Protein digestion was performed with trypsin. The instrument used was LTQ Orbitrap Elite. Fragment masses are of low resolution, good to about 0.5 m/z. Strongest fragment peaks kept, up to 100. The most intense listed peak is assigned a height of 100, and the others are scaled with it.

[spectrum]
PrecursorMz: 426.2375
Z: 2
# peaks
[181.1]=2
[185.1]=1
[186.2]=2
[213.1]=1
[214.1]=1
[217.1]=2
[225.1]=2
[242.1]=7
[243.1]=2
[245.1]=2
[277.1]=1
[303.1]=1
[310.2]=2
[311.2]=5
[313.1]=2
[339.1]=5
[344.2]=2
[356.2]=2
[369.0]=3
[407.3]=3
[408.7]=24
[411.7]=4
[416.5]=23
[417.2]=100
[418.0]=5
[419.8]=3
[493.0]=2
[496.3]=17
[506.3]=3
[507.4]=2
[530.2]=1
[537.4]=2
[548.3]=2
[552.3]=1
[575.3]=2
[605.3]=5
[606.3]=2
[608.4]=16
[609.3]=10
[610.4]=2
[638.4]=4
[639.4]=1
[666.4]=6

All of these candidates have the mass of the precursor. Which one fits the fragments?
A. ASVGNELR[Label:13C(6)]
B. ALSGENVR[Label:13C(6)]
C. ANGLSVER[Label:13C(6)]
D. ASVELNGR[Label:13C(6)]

Choice C (ANGLSVER[Label:13C(6)]). Per candidate, the matched b and y ions number 2 for A, 2 for B, 8 for C and 1 for D.

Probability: 98%
Explained peaks: 181.1 (y(1)); 243.1 (b(3)); 310.2 (y(2)); 339.1 (b(4)-NH3); 356.2 (b(4)); 417.2 (p-H2O 2+); 496.3 (y(4)); 609.3 (y(5)); 610.4 (y(5) isotope); 666.4 (y(6))